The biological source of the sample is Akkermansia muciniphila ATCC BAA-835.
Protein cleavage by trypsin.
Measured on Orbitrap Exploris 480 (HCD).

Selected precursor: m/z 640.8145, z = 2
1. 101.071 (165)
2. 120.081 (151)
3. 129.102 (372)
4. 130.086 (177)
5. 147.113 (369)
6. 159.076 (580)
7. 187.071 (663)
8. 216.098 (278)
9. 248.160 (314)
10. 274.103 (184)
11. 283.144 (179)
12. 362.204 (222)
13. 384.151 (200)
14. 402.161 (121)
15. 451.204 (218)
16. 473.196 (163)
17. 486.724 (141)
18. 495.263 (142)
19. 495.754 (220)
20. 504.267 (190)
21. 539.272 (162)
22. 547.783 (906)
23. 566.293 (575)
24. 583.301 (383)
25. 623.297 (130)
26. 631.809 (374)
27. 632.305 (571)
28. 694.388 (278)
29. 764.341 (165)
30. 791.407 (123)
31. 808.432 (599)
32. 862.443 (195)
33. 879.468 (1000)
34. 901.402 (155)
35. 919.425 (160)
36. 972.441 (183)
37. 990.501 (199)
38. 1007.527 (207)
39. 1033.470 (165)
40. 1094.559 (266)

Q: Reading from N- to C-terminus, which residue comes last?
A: Lysine [K].

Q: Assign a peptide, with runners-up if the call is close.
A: DASQANKGFNTK
Confidence: 99%

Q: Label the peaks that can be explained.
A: {"101.07": "immonium Q", "120.08": "immonium F", "129.10": "y1-H2O+", "130.09": "y1-NH3+", "147.11": "y1+", "159.08": "a2+", "187.07": "b2+", "216.10": "int. SQ", "248.16": "y2+", "274.10": "b3+", "362.20": "y3+", "384.15": "b4-H2O+", "402.16": "b4+", "473.20": "b5+", "495.26": "y9-H2O++", "495.75": "y9-NH3++", "504.27": "y9++", "539.27": "y10-NH3++", "547.78": "y10++", "566.29": "y5+", "583.30": "y11++", "631.81": "parent-H2O++", "632.31": "parent-NH3++", "694.39": "y6+", "791.41": "y7-NH3+", "808.43": "y7+", "862.44": "y8-NH3+", "879.47": "y8+", "919.43": "b9+", "990.50": "y9-NH3+", "1007.53": "y9+", "1033.47": "b10+", "1094.56": "y10+"}

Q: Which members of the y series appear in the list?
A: y1, y2, y3, y5, y6, y7, y8, y9, y10 and y11.

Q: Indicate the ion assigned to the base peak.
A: The ion y8+ gives the peak at m/z 879.468; it corresponds to the last 8 residues (ANKGFNTK), charge 1+.